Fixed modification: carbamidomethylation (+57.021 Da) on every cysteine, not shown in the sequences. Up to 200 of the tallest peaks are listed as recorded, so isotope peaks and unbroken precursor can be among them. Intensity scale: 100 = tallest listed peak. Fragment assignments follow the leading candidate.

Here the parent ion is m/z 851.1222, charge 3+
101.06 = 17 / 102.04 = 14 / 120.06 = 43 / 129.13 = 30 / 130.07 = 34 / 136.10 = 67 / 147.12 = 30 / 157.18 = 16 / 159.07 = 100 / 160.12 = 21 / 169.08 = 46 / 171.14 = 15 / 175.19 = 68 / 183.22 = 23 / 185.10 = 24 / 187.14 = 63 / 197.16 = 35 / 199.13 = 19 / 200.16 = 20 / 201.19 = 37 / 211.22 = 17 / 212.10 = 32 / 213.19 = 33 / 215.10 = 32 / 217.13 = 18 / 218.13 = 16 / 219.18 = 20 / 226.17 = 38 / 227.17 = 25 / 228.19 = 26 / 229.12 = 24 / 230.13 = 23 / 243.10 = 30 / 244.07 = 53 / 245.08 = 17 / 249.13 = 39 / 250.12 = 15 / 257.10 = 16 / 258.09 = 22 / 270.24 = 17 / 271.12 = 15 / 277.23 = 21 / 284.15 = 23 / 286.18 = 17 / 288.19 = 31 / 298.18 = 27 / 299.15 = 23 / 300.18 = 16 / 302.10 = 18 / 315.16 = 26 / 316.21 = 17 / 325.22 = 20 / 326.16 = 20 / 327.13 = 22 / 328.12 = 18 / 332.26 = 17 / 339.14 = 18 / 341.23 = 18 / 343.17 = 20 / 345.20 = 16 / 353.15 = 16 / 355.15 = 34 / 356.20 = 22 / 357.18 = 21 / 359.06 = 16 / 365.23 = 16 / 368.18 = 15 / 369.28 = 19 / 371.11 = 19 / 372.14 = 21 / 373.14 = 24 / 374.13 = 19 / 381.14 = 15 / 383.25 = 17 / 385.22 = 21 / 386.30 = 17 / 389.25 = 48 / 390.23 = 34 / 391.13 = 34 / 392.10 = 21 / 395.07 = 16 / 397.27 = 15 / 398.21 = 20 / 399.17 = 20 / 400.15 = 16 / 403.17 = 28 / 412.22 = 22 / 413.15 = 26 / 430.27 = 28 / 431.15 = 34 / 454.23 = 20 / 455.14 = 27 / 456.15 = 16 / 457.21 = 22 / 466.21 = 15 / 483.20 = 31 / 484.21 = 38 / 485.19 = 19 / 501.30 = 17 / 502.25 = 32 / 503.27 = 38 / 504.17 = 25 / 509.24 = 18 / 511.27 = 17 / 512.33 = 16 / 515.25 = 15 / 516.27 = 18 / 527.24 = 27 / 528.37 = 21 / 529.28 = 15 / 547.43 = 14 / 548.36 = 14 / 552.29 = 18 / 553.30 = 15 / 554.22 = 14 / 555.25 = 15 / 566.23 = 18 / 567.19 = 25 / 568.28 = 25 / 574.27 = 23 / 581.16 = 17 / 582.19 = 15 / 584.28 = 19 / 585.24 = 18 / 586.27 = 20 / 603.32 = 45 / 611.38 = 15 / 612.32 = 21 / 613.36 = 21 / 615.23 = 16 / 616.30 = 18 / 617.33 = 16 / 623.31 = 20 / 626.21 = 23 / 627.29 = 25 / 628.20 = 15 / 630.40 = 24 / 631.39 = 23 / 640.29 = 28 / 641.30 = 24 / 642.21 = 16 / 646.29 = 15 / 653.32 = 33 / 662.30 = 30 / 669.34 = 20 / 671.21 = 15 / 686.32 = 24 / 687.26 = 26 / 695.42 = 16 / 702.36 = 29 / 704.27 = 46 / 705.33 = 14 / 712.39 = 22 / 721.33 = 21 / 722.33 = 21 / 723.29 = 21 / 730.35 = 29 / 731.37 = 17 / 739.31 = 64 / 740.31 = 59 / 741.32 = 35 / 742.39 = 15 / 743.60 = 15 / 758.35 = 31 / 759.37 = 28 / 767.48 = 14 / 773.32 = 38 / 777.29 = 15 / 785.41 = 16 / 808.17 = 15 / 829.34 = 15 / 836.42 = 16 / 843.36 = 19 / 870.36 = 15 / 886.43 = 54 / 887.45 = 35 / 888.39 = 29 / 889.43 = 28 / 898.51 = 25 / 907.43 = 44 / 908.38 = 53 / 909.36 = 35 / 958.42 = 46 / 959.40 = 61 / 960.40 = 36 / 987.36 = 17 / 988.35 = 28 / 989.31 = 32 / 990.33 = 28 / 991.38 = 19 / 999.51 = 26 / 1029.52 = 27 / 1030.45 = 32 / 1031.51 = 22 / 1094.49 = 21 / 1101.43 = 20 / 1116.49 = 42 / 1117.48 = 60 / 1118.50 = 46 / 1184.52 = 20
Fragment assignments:
| m/z | ion |
|---|---|
| 159.07 | W immonium |
| 169.08 | a2 |
| 175.19 | y1 |
| 197.16 | b2 |
| 288.19 | y2 |
| 389.25 | y3 |
| 397.27 | b4 |
| 502.25 | y4 |
| 511.27 | b5 |
| 611.38 | b11^2 |
| 626.21 | b6 |
| 630.40 | y5 |
| 662.30 | b12^2 |
| 739.31 | b7 |
| 758.35 | y6 |
| 836.42 | b8 |
| 907.43 | b9 or y16^2 |
| 958.42 | y8 |
| 1029.52 | y9 |
| 1116.49 | y10 |
Candidates, best first:
* VPLSNDIPAWQTLSAAEQQLTIR (confident, 99%)
Mods: none
Molecular formula: C113H183N31O36
Calculated mass: 2550.3442 Da
Error: +0.2 ppm
Bonds covered: 17 of 22
Neutral mass: 2550.345 Da
Stretches of unproven order: V1-P2, L3-S4, A9-Q11, A16-E17

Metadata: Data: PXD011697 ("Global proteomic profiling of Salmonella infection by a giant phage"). Species sampled: Salmonella phage SPN3US. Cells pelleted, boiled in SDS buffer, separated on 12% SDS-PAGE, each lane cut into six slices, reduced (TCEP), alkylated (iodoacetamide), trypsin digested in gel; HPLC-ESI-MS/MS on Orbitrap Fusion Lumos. Conditions of this sample: material: cells; medium: M9CA medium with glucose. The proteins underwent trypsin digestion. The experiment used Orbitrap Fusion Lumos as its mass spectrometer. Expect fragment mass errors of up to 0.5 m/z.